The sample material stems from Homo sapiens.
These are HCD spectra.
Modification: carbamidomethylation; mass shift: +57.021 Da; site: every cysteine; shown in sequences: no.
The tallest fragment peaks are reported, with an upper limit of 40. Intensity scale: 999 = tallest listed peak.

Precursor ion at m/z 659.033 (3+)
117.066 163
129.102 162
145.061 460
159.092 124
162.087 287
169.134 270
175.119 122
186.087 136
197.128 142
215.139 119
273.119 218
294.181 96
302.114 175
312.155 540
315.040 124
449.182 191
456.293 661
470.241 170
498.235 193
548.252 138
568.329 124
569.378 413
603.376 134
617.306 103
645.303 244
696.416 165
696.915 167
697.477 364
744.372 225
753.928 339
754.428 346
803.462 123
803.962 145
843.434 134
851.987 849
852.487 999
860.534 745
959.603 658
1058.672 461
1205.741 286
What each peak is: y1 at 175.12; y4 at 456.29; y5 at 569.38; y6 at 697.48; y7 at 860.53; y8 at 959.60; y9 at 1058.67; y10 at 1205.74; y10(2+) at 603.38; y11(2+) at 696.42; y12(2+) at 753.93; y13(2+) at 803.46; y14(2+) at 851.99; y14(3+) at 568.33; b2 at 145.06; b3 at 273.12; a2 at 117.07; internal PV-28 at 169.13; internal GQ at 186.09; internal PV at 197.13; internal DW at 302.11; internal PVD at 312.16; internal DWF at 449.18; internal PVDW at 498.24; internal VDWF at 548.25; internal PVDWF at 645.30; internal PVDWFV at 744.37; imm. W at 159.09; y11(2+)+i at 696.92; y12(2+)+i at 754.43; y13(2+)+i at 803.96; y14(2+)+i at 852.49
Possible sequences: {"SGQPVDWFVVYKLPALR": "99%"}
Modified residues: none
Molecular formula: C95H143N23O23
Theoretical neutral mass: 1974.0727 Da
Share of listed intensity explained: 90%
Organism: Homo sapiens